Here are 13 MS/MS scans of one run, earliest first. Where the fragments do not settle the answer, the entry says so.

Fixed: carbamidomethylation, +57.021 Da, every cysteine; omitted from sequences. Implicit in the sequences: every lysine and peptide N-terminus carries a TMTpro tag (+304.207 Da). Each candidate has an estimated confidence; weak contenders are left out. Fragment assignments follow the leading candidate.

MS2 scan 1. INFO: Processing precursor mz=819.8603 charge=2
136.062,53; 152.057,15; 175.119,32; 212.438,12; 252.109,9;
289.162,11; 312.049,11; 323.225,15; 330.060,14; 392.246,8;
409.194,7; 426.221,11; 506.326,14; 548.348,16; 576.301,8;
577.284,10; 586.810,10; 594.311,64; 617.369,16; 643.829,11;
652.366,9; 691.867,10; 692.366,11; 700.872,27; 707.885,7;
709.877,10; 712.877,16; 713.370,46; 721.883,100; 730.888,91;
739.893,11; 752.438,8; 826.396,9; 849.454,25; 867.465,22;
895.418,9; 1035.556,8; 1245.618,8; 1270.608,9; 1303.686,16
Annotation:
175.119  y1+
289.162  y2+
392.246  b1+
409.194  y3-NH3+
426.221  y3+
548.348  b2+
577.284  y5-NH3+
594.311  y5+
617.369  b3-H3PO4+
826.396  y7-H3PO4+
Proposed sequence: SRS[Phospho]YS[Phospho]PAHNR (prob. 0.95)
Modifications: phosphorylation on S3 and phosphorylation on S5

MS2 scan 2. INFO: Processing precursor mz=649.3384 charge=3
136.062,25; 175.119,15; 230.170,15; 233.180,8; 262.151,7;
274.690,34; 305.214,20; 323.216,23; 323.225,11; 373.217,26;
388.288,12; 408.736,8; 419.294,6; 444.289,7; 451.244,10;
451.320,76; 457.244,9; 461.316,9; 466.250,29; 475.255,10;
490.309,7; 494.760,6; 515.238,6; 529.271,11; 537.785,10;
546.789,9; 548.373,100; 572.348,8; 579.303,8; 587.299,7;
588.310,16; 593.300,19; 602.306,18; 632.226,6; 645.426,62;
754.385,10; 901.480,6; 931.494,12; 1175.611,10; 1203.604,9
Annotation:
274.690  y2++
305.214  cleaved tag
323.216  y3++
373.217  b4-H3PO4++
408.736  b5-H3PO4++
451.320  y1+
461.316  b1+
466.250  b6-H3PO4++
494.760  b7-H3PO4++
515.238  b6++
548.373  y2+
572.348  b2-NH3+
602.306  b9-H3PO4++
645.426  y3+
931.494  b6-H3PO4+
1203.604  b9-H3PO4+
Proposed sequence: RQSS[Phospho]ADGSQPPK (prob. 0.70) or RQS[Phospho]SADGSQPPK (prob. 0.25)
Same sequence; the site is what is uncertain.

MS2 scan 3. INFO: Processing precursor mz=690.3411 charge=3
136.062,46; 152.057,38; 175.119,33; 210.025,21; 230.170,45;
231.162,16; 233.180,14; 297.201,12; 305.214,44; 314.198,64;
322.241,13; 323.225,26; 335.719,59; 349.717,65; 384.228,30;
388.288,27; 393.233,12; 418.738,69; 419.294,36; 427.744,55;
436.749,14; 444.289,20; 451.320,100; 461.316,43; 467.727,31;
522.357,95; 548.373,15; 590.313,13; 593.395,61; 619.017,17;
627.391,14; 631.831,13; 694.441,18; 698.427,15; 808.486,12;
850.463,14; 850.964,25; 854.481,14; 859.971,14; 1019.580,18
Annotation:
231.162  b1++
297.201  y3++
305.214  cleaved tag
314.198  b3-H3PO4++
349.717  b4-H3PO4++
393.233  b5-H3PO4++
451.320  y1+
461.316  b1+
522.357  y2+
593.395  y3+
627.391  b3-H3PO4+
694.441  y4+
698.427  b4-H3PO4+
808.486  y5+
1019.580  y7+
Proposed sequence: RPS[Phospho]ASS[Phospho]PNNTAAK (prob. 0.98)
Modifications: phosphorylation on S3 and phosphorylation on S6

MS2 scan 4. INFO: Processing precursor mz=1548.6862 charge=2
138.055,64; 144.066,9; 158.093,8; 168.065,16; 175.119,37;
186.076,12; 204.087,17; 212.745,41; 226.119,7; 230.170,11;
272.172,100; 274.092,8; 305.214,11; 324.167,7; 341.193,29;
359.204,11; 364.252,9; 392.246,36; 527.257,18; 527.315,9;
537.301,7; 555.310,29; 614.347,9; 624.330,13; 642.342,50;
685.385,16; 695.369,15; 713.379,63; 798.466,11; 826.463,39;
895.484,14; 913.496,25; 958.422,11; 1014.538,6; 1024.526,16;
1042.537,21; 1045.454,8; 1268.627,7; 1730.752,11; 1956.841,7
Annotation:
158.093  y1-NH3+
175.119  y1+
226.119  int PQ
272.172  y2+
305.214  cleaved tag
341.193  y3-H3PO4+
364.252  a1+
392.246  b1+
527.257  y5-H3PO4+
527.315  a2+
537.301  b2-H2O+
555.310  b2+
614.347  a3+
624.330  b3-H2O+
642.342  b3+
685.385  a4+
695.369  b4-H2O+
713.379  b4+
798.466  a5+
826.463  b5+
895.484  b6-H2O+
913.496  b6+
958.422  y10-H3PO4+
1014.538  a7+
1024.526  b7-H2O+
1042.537  b7+
1045.454  y11-H3PO4+
1268.627  b9+
1730.752  y18-H3PO4+
1956.841  y20-H3PO4+
Proposed sequence: SYSALSEPEPQSSASQSSGASEADS[Phospho]PR (prob. 0.95)
Modifications: phosphorylation on S25

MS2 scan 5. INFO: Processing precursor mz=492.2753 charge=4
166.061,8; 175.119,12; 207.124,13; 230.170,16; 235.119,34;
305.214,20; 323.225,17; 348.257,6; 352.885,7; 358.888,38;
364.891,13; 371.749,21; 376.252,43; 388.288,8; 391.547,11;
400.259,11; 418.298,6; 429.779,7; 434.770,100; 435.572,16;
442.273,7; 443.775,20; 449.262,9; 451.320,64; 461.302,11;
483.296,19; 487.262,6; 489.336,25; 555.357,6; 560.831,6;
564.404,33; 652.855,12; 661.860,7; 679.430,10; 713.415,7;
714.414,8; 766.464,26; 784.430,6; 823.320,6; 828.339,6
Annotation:
207.124  int PH-CO
235.119  int PH
305.214  cleaved tag
348.257  a1+
371.749  b4++
376.252  b1+
400.259  b5++
434.770  b6-H3PO4++
451.320  y1+
483.296  b7-H3PO4++
489.336  b2+
564.404  y2+
652.855  b10-H3PO4++
679.430  y3+
766.464  y4+
Proposed sequence: ALPRGS[Phospho]PHSDLK (prob. 0.99)
Modifications: phosphorylation on S6

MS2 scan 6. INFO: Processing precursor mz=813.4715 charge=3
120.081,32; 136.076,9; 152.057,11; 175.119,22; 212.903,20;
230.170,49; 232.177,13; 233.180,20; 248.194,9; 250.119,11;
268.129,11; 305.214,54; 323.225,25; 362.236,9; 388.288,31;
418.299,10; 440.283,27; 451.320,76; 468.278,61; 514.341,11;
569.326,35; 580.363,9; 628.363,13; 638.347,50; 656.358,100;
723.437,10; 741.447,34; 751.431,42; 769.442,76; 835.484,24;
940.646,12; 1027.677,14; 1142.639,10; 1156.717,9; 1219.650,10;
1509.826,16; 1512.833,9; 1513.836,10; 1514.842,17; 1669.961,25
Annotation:
136.076  imm Y
305.214  cleaved tag
440.283  a1+
451.320  y1+
468.278  b1+
514.341  y4++
569.326  b2+
628.363  a3+
638.347  b3-H2O+
656.358  b3+
741.447  a4+
751.431  b4-H2O+
769.442  b4+
835.484  y10++
940.646  y3+
1027.677  y4+
1156.717  y5+
1669.961  y10+
Proposed sequence: YTSIPTSVEESGKK (prob. 0.99)
Modifications: only the fixed ones

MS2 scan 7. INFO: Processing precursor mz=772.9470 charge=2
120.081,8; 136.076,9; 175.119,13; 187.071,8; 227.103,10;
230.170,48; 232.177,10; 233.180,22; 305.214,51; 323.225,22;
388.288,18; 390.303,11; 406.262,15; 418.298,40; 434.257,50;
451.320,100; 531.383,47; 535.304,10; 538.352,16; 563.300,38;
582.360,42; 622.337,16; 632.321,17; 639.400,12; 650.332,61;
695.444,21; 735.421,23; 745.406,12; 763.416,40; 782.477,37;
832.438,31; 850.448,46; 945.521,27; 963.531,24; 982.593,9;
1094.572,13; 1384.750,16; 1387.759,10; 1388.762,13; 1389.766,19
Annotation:
305.214  cleaved tag
406.262  a1+
434.257  b1+
451.320  y1+
535.304  a2+
563.300  b2+
582.360  y2+
622.337  a3+
632.321  b3-H2O+
650.332  b3+
695.444  y3+
735.421  a4+
745.406  b4-H2O+
763.416  b4+
782.477  y4+
832.438  b5-H2O+
850.448  b5+
945.521  b6-H2O+
963.531  b6+
982.593  y6+
1094.572  b7+
Proposed sequence: EESISLMK (prob. 0.99)
Modifications: only the fixed ones

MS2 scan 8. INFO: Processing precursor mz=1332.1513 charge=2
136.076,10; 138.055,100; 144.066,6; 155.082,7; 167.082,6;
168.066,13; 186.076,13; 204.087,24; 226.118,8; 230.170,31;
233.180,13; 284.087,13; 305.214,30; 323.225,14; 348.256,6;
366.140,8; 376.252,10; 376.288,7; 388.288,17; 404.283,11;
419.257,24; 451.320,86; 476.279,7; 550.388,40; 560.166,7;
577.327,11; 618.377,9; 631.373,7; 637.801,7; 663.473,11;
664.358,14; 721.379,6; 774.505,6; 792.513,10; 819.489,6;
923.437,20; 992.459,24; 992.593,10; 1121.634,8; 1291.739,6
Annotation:
155.082  int PG
305.214  cleaved tag
419.257  b1+
451.320  y1+
476.279  b2+
550.388  y2+
577.327  b3+
663.473  y3+
664.358  b4+
721.379  b5+
774.505  y4-H2O+
792.513  y4+
923.437  b7+
992.459  b8-H3PO4+
992.593  y6+
1121.634  y7+
1291.739  y9+
Proposed sequence: NGTSGSDS[Phospho]PGQAVEAEEIVK (prob. 0.90)
Modifications: phosphorylation on S8

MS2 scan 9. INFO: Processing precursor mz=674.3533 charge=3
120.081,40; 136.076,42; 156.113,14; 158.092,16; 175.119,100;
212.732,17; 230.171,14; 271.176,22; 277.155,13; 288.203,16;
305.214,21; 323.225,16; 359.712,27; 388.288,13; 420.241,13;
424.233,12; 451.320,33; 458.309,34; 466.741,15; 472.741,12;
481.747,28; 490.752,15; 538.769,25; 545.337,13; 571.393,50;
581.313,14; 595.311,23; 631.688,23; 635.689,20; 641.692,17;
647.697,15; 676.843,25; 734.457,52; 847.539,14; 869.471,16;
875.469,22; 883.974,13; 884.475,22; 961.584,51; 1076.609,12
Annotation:
136.076  imm Y
158.092  y1-NH3+
175.119  y1+
271.176  y2-NH3+
277.155  int LY
288.203  y2+
305.214  cleaved tag
359.712  b4-H3PO4++
424.233  b5-H3PO4++
458.309  y4+
481.747  b6-H3PO4++
538.769  b7-H3PO4++
545.337  b2-NH3+
571.393  y5+
595.311  b8-H3PO4++
641.692  prec-H3PO4+++
676.843  b9-H3PO4++
734.457  y6+
847.539  y7+
961.584  y8+
1076.609  y9+
Proposed sequence: RTSS[Phospho]EDNLYLAVLR (prob. 0.65) or RTS[Phospho]SEDNLYLAVLR (prob. 0.25) or RT[Phospho]SSEDNLYLAVLR (prob. 0.10)
Same sequence; the site is what is uncertain.

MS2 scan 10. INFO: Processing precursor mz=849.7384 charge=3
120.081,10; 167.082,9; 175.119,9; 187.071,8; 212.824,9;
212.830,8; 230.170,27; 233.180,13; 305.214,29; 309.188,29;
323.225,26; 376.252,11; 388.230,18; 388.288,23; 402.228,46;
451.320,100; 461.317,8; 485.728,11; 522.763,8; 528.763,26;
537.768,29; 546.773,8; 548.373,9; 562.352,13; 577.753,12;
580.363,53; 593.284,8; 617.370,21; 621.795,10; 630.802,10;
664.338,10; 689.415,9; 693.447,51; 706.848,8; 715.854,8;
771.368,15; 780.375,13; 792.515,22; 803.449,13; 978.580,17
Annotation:
187.071  int EG
305.214  cleaved tag
309.188  b3-H3PO4++
402.228  b4-H3PO4++
451.320  y1+
461.317  b1+
485.728  b5-H3PO4++
562.352  y2-H2O+
580.363  y2+
617.370  b3-H3PO4+
693.447  y3+
792.515  y4+
803.449  b4-H3PO4+
978.580  y6+
Proposed sequence: RSS[Phospho]WS[Phospho]SDEGIGEVLEK (prob. 0.60) or RS[Phospho]SWS[Phospho]SDEGIGEVLEK (prob. 0.25) or RSS[Phospho]WSS[Phospho]DEGIGEVLEK (prob. 0.10)
Same sequence; the site is what is uncertain.

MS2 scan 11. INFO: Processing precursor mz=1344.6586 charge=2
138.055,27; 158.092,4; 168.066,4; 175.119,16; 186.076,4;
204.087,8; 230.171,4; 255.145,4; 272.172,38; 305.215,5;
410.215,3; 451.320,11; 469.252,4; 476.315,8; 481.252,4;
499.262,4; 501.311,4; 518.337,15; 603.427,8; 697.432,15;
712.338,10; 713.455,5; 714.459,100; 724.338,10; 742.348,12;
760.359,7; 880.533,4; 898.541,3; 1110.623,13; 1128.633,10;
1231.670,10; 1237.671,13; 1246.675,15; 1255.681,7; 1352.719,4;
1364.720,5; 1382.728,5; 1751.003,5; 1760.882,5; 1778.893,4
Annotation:
158.092  y1-NH3+
175.119  y1+
255.145  y2-NH3+
272.172  y2+
305.215  cleaved tag
499.262  y5-H3PO4+
501.311  b2-NH3+
518.337  b2+
603.427  a3+
714.459  b4-H3PO4+
742.348  y7-H3PO4+
898.541  b6-H3PO4+
1110.623  b8-H3PO4+
1382.728  y13-H3PO4+
1751.003  b14-H3PO4+
1778.893  y17-H3PO4+
Proposed sequence: GRLT[Phospho]PSPDIIVLSDNEASS[Phospho]PR (prob. 0.80) or GRLTPS[Phospho]PDIIVLSDNEASS[Phospho]PR (prob. 0.05) or anything else (prob. 0.15)
Same sequence; the site is what is uncertain.

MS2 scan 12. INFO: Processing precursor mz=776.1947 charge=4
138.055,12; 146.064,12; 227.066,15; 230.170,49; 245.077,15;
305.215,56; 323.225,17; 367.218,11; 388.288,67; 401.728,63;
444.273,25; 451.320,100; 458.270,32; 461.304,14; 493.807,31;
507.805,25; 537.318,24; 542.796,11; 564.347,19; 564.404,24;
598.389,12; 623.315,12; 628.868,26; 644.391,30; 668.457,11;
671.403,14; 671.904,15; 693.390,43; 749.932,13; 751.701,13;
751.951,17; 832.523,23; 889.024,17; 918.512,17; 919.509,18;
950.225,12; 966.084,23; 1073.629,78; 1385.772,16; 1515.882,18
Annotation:
305.215  cleaved tag
367.218  b4++
401.728  b5-H3PO4++
451.320  y1+
458.270  b6-H3PO4++
507.805  b7-H3PO4++
537.318  y8++
564.347  b8-H3PO4++
564.404  y2+
628.868  b9-H3PO4++
693.390  b10-H3PO4++
749.932  b11-H3PO4++
751.701  prec-H3PO4++++
751.951  prec-H3PO4++++ isotope
832.523  y5+
966.084  b12-H3PO4++
1073.629  y8+
1385.772  b10-H3PO4+
Proposed sequence: SRQGS[Phospho]LVLEELKPGSGPNLK (prob. 0.98)
Modifications: phosphorylation on S5

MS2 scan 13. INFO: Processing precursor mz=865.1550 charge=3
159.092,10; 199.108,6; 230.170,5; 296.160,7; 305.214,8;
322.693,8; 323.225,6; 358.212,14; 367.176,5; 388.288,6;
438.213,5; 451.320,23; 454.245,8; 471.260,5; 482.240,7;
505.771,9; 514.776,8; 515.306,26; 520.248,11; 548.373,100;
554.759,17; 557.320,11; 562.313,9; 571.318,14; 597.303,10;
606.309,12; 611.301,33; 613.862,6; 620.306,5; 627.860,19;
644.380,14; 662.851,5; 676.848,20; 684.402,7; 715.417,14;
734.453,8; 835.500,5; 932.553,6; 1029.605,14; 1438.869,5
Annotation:
159.092  imm W
199.108  int PT
296.160  int PPT
305.214  cleaved tag
322.693  b3-H3PO4++
358.212  b4-H3PO4++
451.320  y1+
471.260  b6-H3PO4++
482.240  int PPTW
514.776  b7-H3PO4++
515.306  y6++
520.248  b6++
548.373  y2+
554.759  b7-H2O++
571.318  b8-H3PO4++
611.301  b8-H2O++
620.306  b8++
627.860  b9-H3PO4++
644.380  b3-H3PO4+
676.848  b9++
684.402  b10-H3PO4++
715.417  b4-H3PO4+
734.453  y3+
835.500  y4+
932.553  y5+
1029.605  y6+
Proposed sequence: RNS[Phospho]APESILLVPPTWPK (prob. 0.99)
Modifications: phosphorylation on S3

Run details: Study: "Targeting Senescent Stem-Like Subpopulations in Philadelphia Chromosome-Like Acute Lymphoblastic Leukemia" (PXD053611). Sample species: Mus musculus. Conditions of this sample: run type: fraction series; material: leukemia cells from xenograft; health: CRLF2-rearranged Ph-like B-cell acute lymphoblastic leukemia; treatment: ruxolitinib in vivo; extract: TiO2 phosphopeptide enrichment; mixed channels: ruxolitinib 0, 3, 7, 28, 56 days in two xenograft models; fraction: 16. Protein digestion was performed with trypsin. Instrument: Q Exactive HF; fragmentation: HCD.